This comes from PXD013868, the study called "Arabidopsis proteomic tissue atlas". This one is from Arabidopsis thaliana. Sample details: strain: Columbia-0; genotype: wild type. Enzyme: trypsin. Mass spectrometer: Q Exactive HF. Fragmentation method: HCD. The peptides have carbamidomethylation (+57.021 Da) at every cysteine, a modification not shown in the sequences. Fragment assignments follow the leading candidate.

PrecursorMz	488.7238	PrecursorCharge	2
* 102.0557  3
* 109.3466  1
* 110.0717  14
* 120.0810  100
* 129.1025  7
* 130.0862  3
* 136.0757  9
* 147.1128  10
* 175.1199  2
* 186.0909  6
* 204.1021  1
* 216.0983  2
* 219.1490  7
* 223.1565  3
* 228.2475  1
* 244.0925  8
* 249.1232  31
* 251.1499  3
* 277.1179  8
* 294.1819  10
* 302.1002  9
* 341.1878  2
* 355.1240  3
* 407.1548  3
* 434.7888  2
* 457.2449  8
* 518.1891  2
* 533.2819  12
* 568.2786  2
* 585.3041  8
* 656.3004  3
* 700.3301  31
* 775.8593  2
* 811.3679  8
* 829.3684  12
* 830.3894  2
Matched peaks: 147.1128 is y1 | 294.1819 is y2 | 457.2449 is y3 | 585.3041 is y4 | 700.3301 is y5 | 829.3684 is y6 | 277.1179 is b2 | 129.1025 is y1-H2O | 130.0862 is y1-NH3 | 568.2786 is y4-NH3 | 811.3679 is y6-H2O | 249.1232 is a2 | 216.0983 is DQ-CO internal | 244.0925 is DQ internal | 407.1548 is DQY internal | 102.0557 is imm. E | 120.0810 is imm. F | 136.0757 is imm. Y
Best candidate: FEDQYFK
Reliability: secure
PTMs: none
Elemental formula: C47H61N9O14
Share of listed intensity explained: 78%
Order not fixed by the main ion series: none